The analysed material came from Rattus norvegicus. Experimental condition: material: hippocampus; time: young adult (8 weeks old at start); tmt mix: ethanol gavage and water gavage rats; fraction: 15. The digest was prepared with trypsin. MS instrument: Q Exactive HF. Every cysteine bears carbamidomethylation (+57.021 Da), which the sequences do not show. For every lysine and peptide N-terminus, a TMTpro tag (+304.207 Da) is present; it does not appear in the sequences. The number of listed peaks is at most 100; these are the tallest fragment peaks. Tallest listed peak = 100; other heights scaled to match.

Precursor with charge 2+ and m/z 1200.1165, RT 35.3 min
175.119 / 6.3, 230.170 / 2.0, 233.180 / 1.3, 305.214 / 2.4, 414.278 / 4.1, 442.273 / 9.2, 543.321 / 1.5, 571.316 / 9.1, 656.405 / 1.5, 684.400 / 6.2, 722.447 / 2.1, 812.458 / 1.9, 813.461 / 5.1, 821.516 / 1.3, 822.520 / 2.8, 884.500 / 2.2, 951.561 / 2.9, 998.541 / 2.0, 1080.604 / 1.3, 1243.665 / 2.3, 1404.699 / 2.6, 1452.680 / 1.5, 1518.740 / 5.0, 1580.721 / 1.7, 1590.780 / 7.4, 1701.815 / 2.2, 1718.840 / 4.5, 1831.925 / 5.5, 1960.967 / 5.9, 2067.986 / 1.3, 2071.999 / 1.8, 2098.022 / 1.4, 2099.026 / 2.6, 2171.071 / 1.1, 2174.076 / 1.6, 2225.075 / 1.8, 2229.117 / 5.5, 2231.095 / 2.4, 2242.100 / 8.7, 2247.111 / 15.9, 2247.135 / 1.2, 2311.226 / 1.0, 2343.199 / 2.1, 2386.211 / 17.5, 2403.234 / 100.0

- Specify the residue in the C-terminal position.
  Arginine, i.e. R.

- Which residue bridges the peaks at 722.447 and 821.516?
  The two peaks differ by 99.069; this matches valine (V), residue mass 99.068.

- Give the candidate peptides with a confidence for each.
  HELQANCYEEVKDR - 99%

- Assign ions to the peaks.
  y1 = 175.119; tag ion = 305.214; a1 = 414.278; b1 = 442.273; a2 = 543.321; b2 = 571.316; a3 = 656.405; b3 = 684.400; y3 = 722.447; b4 = 812.458; y4 = 821.516

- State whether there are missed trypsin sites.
  Yes, 1: after K12.

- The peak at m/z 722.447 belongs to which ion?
  m/z 722.447: y3, the last 3 residues (KDR), charge 1+.

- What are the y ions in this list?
  y1, y3 and y4.

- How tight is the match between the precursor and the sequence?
  Since the calculated m/z is 1200.1171, the error works out to -0.5 ppm.